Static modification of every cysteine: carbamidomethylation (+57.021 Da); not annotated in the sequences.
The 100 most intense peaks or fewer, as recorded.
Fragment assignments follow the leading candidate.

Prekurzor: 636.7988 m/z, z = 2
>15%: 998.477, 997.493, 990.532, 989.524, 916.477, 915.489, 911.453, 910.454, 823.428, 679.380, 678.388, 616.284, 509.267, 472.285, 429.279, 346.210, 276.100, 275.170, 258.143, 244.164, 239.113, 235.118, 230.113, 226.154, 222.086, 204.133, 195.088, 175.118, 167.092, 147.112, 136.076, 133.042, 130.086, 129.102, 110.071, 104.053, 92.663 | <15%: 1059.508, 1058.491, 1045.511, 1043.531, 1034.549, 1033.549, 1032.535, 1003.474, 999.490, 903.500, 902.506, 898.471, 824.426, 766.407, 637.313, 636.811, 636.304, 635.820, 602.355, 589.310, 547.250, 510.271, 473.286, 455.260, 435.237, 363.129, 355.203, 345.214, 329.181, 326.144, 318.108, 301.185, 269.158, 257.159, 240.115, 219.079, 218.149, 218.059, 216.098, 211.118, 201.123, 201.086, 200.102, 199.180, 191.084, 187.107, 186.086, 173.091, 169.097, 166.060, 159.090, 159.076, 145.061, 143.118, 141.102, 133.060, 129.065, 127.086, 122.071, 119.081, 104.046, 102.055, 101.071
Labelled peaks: 147.11 y1, 275.17 y2, 346.21 y3, 509.27 y4, 679.38 y6, 766.41 y7, 823.43 y8, 910.45 y9, 997.49 y10, 145.06 b2, 276.10 b3, 363.13 b4, 129.10 y1-H2O, 130.09 y1-NH3, 257.16 y2-H2O, 258.14 y2-NH3, 329.18 y3-NH3, 101.07 Imm-Q, 104.05 Imm-M, 136.08 Imm-Y, 510.27 y4 M+1, 824.43 y8 M+1, 911.45 y9 M+1
Peptide candidates:
  SGMSSGSGLYAQK, probability 0.99
Monoisotopic mass: 1271.5816 Da
Precursor error: +1.1 ppm
Termini: one end was not made by the enzyme
Order not shown by the fragments: S1-G2, G8-L9

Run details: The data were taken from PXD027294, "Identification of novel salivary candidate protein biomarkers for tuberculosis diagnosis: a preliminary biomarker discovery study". The sample was obtained from Homo sapiens. Salivary proteins methanol/chloroform precipitated, FASP trypsin digestion, C18 desalting; nanoLC C18 (60 min 6-40% acetonitrile gradient) on Q Exactive Orbitrap, top-10 data-dependent acquisition, positive mode. Sample details: material: saliva. The protease used was trypsin. The mass spectrometer used was Q Exactive, with HCD as the fragmentation method.